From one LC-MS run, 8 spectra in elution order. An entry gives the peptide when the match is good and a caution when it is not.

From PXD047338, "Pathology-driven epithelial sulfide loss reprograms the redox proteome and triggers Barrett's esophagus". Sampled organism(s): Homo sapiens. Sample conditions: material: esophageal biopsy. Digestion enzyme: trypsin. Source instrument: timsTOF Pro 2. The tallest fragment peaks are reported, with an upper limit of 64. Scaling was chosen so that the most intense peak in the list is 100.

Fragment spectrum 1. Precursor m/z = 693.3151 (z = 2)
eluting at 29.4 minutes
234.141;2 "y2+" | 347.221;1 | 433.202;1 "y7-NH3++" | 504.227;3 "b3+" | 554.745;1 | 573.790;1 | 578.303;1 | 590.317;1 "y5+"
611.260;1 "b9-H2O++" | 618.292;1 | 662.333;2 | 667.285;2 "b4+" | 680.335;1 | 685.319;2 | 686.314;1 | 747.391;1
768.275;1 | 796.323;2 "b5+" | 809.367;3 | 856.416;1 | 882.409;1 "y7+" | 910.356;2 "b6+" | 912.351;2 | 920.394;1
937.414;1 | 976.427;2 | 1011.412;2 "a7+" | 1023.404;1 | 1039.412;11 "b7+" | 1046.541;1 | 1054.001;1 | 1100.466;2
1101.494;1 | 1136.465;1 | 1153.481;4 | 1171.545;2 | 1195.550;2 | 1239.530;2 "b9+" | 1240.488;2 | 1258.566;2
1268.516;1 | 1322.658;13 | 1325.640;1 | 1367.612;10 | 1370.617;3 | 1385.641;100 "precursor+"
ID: RW[Dioxidation]EYENELSK
Conf.: 0.40
Competing matches: none

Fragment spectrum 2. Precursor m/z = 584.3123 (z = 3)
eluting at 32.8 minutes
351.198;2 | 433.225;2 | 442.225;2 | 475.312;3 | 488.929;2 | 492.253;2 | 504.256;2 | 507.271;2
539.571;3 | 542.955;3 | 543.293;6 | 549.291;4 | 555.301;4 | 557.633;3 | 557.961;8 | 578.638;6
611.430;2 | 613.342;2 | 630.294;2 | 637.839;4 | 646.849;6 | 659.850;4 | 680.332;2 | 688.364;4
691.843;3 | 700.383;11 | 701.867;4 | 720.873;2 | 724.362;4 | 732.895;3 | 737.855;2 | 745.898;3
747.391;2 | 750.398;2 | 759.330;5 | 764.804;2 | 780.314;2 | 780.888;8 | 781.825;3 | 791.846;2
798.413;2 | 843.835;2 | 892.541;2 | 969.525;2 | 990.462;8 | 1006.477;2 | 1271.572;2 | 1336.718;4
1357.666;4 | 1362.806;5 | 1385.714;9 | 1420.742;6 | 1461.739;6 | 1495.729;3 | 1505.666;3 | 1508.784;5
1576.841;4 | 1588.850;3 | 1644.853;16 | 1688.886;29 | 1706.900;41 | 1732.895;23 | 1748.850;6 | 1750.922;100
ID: unassigned

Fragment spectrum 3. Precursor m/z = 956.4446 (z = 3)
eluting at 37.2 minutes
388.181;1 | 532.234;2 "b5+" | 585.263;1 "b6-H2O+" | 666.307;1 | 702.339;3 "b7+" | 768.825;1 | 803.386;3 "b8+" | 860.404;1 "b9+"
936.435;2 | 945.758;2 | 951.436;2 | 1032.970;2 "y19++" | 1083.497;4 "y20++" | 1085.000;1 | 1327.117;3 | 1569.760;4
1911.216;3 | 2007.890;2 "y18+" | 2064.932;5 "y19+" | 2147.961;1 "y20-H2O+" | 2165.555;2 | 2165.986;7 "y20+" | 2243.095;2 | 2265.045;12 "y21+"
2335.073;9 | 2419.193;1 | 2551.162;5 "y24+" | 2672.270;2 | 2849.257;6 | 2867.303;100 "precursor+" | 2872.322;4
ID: SQTSQAVTGGHTQIQAGSHTETVE[Methyl]QDR
Conf.: 0.15
Competing matches: SQTSQAVTGGHTQIQAGSHTE[Methyl]TVEQDR [0.15]; SQTSQAVTGGHTQIQAGSHTETVEQD[Methyl]R [0.10]
The site of the modification is ambiguous.

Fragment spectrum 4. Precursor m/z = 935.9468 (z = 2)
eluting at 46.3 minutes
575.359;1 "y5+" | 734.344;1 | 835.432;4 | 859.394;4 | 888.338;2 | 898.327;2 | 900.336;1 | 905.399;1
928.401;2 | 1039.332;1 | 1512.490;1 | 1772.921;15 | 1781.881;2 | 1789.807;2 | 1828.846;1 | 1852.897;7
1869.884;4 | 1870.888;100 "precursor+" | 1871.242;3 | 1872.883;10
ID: KSTGS[Phospho]PTQETQAPFIAK
Conf.: 0.35
Competing matches: KSTGSPTQET[Phospho]QAPFIAK [0.10]; KS[Phospho]TGSPTQETQAPFIAK [0.05]; KSTGSPT[Phospho]QETQAPFIAK [0.05]
The site of the modification is ambiguous.

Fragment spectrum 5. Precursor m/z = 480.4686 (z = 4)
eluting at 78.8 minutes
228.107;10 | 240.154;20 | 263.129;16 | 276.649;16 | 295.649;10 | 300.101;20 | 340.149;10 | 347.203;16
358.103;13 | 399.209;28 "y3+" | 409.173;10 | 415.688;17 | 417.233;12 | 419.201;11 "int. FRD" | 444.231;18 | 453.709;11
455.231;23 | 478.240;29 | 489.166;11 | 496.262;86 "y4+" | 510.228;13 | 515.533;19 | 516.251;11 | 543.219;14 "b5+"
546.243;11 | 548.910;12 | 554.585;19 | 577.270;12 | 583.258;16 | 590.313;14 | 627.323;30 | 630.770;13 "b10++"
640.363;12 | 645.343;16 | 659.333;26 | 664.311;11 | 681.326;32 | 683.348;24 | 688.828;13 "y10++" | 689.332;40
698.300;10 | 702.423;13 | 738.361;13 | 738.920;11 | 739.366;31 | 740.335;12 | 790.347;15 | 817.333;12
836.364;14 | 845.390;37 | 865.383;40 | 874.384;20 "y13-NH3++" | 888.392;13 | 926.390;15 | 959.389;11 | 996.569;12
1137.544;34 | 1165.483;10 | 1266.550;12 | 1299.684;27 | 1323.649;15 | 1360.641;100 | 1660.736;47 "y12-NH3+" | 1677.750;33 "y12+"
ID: GPSWDPFRDW[Oxidation]YPHSR
Conf.: 0.35
Competing matches: none

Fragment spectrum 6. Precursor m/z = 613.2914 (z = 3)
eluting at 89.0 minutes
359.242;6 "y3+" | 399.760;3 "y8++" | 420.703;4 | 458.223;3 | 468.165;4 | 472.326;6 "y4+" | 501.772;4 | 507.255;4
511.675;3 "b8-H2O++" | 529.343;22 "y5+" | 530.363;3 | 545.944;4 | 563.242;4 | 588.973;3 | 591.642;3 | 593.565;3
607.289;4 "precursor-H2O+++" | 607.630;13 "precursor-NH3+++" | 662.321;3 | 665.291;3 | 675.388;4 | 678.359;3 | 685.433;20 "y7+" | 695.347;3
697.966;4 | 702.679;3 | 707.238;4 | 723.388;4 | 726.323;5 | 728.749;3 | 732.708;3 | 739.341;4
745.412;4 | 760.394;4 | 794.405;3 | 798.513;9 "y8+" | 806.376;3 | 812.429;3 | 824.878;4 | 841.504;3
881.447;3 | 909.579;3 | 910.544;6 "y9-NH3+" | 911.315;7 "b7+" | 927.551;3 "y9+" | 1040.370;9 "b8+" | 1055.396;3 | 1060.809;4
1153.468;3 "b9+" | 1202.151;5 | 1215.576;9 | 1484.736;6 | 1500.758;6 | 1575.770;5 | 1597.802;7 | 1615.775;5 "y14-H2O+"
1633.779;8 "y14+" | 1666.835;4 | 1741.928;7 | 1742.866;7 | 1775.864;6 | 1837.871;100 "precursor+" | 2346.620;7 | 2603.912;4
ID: GFDEYM[Oxidation]KELGVGIALR with an aluminium ion in place of three protons (+23.958 Da) (unlocalised)
Conf.: 0.40
Competing matches: none

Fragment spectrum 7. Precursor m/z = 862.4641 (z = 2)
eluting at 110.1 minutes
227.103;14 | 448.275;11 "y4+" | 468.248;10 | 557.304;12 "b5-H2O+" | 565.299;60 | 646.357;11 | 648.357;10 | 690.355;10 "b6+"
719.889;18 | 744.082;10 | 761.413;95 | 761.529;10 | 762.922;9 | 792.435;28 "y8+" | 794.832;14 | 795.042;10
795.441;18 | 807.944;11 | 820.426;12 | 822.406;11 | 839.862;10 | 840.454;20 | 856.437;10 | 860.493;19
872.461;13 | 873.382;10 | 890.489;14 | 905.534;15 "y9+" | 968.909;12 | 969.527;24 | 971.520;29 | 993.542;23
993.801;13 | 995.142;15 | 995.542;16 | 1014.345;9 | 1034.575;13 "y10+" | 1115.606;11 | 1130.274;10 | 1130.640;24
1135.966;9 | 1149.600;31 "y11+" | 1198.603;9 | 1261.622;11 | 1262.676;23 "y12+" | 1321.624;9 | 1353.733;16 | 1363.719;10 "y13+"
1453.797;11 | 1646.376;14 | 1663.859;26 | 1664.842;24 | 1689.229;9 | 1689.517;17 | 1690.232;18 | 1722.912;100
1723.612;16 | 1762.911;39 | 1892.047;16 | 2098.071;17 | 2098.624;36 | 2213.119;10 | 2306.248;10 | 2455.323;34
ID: GW[Trp->Kynurenin]ITIDEISGSIITSK
Conf.: 0.40
Competing matches: none

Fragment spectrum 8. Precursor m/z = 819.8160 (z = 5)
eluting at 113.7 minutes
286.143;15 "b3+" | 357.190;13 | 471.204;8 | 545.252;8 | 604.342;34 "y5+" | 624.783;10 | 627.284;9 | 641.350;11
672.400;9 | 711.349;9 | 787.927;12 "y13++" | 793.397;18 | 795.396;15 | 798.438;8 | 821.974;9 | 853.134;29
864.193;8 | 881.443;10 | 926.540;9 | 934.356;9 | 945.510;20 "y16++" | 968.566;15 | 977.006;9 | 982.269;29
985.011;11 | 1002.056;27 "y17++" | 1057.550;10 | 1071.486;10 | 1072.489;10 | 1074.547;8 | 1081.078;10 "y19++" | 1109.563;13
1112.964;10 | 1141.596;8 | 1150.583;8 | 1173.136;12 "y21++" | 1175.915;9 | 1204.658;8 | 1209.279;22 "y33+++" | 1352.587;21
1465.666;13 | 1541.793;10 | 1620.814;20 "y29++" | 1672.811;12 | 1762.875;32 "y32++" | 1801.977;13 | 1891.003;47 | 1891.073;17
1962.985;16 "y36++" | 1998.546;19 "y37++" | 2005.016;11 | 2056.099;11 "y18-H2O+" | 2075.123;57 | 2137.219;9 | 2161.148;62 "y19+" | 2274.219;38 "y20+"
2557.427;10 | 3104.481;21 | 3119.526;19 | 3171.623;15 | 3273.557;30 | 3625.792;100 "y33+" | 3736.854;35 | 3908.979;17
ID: VADALTNAVAHVDDM[Oxidation]PNALSALSDLHAHKLR[Methyl]VDPVNFK
Conf.: 0.10
Competing matches: VADALTNAVAHVDDM[Oxidation]PNALSALSDLHAHKLRVD[Methyl]PVNFK [0.10]; VADALTNAVAHVDDM[Oxidation]PNALSALSDLHAHK[Methyl]LRVDPVNFK [0.10]
The site of the modification is ambiguous.